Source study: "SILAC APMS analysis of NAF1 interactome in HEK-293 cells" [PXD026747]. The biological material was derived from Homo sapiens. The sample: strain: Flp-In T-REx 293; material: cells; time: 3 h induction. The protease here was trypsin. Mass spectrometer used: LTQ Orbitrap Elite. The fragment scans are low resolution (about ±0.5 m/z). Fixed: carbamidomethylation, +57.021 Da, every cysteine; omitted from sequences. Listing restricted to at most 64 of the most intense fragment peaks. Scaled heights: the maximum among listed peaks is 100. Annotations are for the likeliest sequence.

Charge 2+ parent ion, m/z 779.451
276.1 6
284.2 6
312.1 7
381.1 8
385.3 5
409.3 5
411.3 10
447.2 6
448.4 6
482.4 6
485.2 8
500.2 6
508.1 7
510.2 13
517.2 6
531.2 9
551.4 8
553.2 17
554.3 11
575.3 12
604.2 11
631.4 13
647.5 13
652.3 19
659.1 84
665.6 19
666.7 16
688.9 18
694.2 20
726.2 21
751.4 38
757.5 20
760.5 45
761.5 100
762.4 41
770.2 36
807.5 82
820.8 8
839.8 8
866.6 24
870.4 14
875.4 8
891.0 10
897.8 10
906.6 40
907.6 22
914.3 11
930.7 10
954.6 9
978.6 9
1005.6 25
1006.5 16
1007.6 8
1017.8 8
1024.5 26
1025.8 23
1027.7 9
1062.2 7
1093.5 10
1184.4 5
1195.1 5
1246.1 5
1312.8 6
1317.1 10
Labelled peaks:
381.1 y3
807.5 y7
906.6 y8
1005.6 y9
659.1 y12²⁺
553.2 b6
652.3 b7
751.4 b8
770.2 prec-H2O²⁺
907.6 y8+i
1006.5 y9+i
Match: VAAPDVVVPTLDTVR(+6)
Assignment confidence: very strong
Next best: none found
Modified residues: a heavy SILAC label on R15
Elemental formula: C63[13C]6H118N18O22
Intensity explained: 35%
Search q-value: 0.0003
Protein: Cytoplasmic dynein 1 heavy chain 1 (DYNC1H1, Q14204)
Neutral mass: 1556.887 Da